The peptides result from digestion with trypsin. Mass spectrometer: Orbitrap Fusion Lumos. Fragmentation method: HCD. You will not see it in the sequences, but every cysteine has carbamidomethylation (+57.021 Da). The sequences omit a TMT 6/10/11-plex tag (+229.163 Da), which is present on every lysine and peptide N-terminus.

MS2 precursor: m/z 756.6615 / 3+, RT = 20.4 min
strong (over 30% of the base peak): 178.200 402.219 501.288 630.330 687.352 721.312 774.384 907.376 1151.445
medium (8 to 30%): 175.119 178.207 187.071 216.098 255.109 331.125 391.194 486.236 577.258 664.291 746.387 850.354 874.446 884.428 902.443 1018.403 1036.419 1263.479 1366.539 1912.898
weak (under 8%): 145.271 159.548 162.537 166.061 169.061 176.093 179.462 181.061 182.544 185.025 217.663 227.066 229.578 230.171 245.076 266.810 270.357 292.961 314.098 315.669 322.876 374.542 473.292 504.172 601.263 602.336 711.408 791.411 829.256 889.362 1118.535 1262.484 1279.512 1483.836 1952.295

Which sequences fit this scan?
GDVEGSQSQDEGEGSGESER (0.99)

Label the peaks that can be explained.
169.06 -> int EG-H2O, 175.12 -> y1, 187.07 -> int EG, 216.10 -> int SQ, 227.07 -> int DE-H2O, 230.17 -> cleaved tag, 245.08 -> int DE, 331.13 -> int SQD, 391.19 -> y3, 402.22 -> b2, 473.29 -> a3, 501.29 -> b3, 577.26 -> y5, 602.34 -> a4, 630.33 -> b4, 664.29 -> y6, 687.35 -> b5, 721.31 -> y7, 746.39 -> a6, 774.38 -> b6, 850.35 -> y8, 874.45 -> a7, 884.43 -> b7-H2O, 889.36 -> y9-H2O, 902.44 -> b7, 907.38 -> y9, 1018.40 -> y10-H2O, 1036.42 -> y10, 1151.45 -> y11, 1262.48 -> y12-NH3, 1279.51 -> y12, 1366.54 -> y13